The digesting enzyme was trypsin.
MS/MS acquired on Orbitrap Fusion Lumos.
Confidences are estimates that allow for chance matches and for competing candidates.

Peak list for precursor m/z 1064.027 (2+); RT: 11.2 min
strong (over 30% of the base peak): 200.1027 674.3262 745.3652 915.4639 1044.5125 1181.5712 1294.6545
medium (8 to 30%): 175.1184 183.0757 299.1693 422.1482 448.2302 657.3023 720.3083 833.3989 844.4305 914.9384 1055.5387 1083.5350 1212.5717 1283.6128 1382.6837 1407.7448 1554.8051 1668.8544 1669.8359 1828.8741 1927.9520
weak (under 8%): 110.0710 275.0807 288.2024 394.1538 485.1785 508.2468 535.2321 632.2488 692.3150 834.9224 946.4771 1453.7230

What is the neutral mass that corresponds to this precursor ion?
By the relation M = (m/z − 1.00728) × 2, M is 2126.039 Da.

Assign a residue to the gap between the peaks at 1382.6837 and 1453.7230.
The gap comes to 71.0393. The residue that fits is alanine (A), residue mass 71.0371.

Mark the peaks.
110.07 → immonium H
175.12 → y(1)
183.08 → b(2)-NH3
200.10 → b(2)
275.08 → int. C[+57.0215]GG
288.20 → y(2)
299.17 → b(3)
422.15 → int. C[+57.0215]GGF
448.23 → y(3)
657.30 → y(5)-NH3
674.33 → y(5)
692.32 → a(7)
720.31 → b(7)
745.37 → y(6)
833.40 → b(8)
834.92 → y(15)++
844.43 → y(7)
914.94 → y(16)++
915.46 → y(8)
946.48 → b(9)
1044.51 → y(9)
1055.54 → a(10)
1083.54 → b(10)
1181.57 → y(10)
1212.57 → b(11)
1283.61 → b(12)
1294.65 → y(11)
1382.68 → b(13)
1407.74 → y(12)
1453.72 → b(14)
1554.81 → y(13)
1668.85 → y(15)
1828.87 → y(16)
1927.95 → y(17)

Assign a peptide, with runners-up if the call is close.
AQVC[+57.0215]GGFILHEAVAPEC[+57.0215]LR - 99%

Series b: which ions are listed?
b2, b3, b7, b8, b9, b10, b11, b12, b13 and b14.

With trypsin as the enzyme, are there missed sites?
There are none.